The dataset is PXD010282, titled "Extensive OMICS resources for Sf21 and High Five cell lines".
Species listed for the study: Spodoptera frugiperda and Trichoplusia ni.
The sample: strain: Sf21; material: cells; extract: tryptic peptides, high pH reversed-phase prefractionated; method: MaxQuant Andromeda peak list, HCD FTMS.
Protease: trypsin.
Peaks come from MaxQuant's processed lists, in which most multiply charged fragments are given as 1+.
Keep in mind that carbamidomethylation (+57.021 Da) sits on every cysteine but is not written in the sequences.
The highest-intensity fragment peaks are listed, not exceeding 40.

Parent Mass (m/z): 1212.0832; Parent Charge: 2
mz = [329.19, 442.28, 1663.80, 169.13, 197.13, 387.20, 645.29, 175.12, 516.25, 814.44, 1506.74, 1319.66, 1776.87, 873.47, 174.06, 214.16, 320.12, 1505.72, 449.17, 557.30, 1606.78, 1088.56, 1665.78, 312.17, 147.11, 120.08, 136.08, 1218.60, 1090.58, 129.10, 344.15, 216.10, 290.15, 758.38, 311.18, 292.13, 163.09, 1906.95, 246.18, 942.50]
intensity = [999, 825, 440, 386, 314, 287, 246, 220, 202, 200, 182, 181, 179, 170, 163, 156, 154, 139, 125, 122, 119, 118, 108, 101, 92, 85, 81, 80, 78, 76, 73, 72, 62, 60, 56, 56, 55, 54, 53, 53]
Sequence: LSQIDDLYQ[Ammonia-loss]EFNTPEGASSVVK, doubtful; or LSQIDDLYQEFN[Ammonia-loss]TPEGASSVVK, doubtful
Measured neutral mass: 2422.152 Da
Peaks accounted for (top candidate):
120.08  immonium F
129.10  y1-H2O
136.08  immonium Y
147.11  y1
246.18  y2
311.18  b3-H2O
873.47  y9
1088.56  y11
1218.60  y12-NH3